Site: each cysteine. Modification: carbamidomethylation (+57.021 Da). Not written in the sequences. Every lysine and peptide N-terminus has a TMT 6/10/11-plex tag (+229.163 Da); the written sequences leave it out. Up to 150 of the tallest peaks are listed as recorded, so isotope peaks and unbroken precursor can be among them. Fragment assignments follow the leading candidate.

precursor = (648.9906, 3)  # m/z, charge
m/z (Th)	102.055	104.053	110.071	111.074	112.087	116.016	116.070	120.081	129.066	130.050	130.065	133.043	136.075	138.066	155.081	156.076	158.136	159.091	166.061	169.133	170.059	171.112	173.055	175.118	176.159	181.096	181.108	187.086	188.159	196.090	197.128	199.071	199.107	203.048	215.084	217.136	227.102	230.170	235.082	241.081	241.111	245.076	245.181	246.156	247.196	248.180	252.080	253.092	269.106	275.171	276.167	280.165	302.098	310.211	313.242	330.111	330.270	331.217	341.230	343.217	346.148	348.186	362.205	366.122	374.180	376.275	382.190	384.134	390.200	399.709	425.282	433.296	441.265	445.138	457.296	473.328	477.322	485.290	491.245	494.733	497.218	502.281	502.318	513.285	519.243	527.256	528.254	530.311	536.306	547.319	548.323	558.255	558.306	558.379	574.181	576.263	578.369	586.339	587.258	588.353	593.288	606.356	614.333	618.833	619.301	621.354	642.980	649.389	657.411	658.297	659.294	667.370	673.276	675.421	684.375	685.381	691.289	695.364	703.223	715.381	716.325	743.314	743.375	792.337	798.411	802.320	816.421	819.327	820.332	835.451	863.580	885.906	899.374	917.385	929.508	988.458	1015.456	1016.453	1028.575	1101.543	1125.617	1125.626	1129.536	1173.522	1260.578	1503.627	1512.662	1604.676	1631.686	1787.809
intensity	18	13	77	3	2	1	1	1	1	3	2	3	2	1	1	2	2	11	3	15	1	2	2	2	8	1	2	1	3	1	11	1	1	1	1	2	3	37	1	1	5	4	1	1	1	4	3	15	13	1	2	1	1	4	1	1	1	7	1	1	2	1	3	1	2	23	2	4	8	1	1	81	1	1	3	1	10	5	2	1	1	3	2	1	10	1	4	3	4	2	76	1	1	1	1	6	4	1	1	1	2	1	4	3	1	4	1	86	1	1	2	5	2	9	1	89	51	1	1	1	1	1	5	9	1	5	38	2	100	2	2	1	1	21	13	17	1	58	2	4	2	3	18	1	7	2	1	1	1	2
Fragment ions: 376.28 is y1 +K; 433.30 is y2 +G; 548.32 is y3 +D; 685.38 is y4 +H; 816.42 is y5 +M; 929.51 is y6 +I; 1028.58 is y7 +V; 1125.63 is y8 +P; 390.20 is b1 +C; 519.24 is b2 +E; 576.26 is b3 +G; 691.29 is b4 +D; 820.33 is b5 +E; 917.39 is b6 +P; 1016.45 is b7 +V; 1129.54 is b8 +I; 1260.58 is b9 +M; 1512.66 is b11 +HD; 530.31 is y3-H2O; 667.37 is y4-H2O; 798.41 is y5-H2O; 399.71 is y5-H2O(2+); 618.83 is y9-H2O(2+); 558.26 is b3-H2O; 673.28 is b4-H2O; 802.32 is b5-H2O; 899.37 is b6-H2O; 362.21 is a1; 491.25 is a2; 792.34 is a5; 988.46 is a7; 1101.54 is a8; 642.98 is p-H2O(3+); 169.13 is internal-PV-CO; 173.06 is internal-GD; 197.13 is internal-PV; 199.11 is internal-EP-CO; 227.10 is internal-EP; 241.11 is internal-MH-CO; 245.08 is internal-DE; 253.09 is internal-HD; 269.11 is internal-MH; 302.10 is internal-EGD; 310.21 is internal-PVI; 382.19 is internal-IMH; 384.13 is internal-MHD; 497.22 is internal-IMHD; 102.06 is imm(E); 104.05 is imm(M); 110.07 is imm(H); 133.04 is imm(C(cam)); 230.17 is cleaved tag; 111.07 is imm(H) iso1
Assignment: CEGDEPVIMHDGK
Confidence: confident, 99%
Lower-ranked matches: none close
Formula: C76[13C]8H135N19[15N]2O27S2
Error: +0.7 ppm
Cleavages seen: 12 of 12
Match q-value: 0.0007
Species: Nematostella vectensis
Neutral mass: 1943.950 Da
Residues the ladder does not order: none

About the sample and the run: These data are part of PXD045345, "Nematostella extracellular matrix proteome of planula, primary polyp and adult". The sample derives from Nematostella vectensis. Sample conditions: material: decellularized mesoglea (extracellular matrix). Enzyme used for proteolysis: trypsin. For these measurements the instrument was Q Exactive.